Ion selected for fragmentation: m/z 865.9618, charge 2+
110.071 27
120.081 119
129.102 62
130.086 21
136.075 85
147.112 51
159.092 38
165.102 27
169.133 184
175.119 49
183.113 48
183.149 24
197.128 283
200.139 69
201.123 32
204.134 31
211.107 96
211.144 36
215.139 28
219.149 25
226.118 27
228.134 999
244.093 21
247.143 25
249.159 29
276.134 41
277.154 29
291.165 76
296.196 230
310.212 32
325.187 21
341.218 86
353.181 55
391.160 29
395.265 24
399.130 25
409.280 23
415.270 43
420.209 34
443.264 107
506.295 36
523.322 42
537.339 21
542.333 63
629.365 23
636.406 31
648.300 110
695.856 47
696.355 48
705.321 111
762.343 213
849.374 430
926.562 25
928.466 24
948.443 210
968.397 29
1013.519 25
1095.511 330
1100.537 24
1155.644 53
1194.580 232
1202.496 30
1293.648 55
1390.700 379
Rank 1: LNIPVVFVSGGPMESGK (prob. 0.99)
Mods: none
Precursor error: +1.0 ppm
Cleavages seen: 14 of 16
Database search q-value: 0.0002
Observed mass: 1729.909 Da
Order not shown by the fragments: L1-N2, P12-M13
Fragment matches: 120.081 = F immonium, 129.102 = y1-18, 130.086 = y1-17, 147.112 = y1, 169.133 = int(PV-28), 183.149 = int(IP-28), 197.128 = int(PV), 200.139 = a2, 204.134 = y2, 211.107 = b2-17, 211.144 = int(IP), 219.149 = int(VF-28), 228.134 = b2, 247.143 = int(VF), 291.165 = y3, 296.196 = int(PVV), 310.212 = int(IPV), 325.187 = int(NIP), 341.218 = b3, 409.280 = int(IPVV), 420.209 = y4, 443.264 = int(PVVF), 537.339 = b5, 542.333 = int(PVVFV), 629.365 = int(PVVFVS), 636.406 = b6, 648.300 = y6, 695.856 = y14^2, 696.355 = y14^2 iso1, 705.321 = y7, 762.343 = y8, 849.374 = y9, 948.443 = y10, 1095.511 = y11, 1194.580 = y12, 1293.648 = y13, 1390.700 = y14

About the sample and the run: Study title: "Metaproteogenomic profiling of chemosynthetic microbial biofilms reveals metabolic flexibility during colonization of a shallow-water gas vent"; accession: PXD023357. Experimental condition: organism: microbial mat metagenome (Epsilon- and Gammaproteobacteria); material: filamentous microbial biofilm; setting: shallow-water marine gas vent, about 3 m depth; extract: total protein, Laemmli buffer and urea, in-gel trypsin digest; method: label-free nanoLC-MS/MS, C18, Q Exactive HF, data-dependent acquisition. The protease here was trypsin.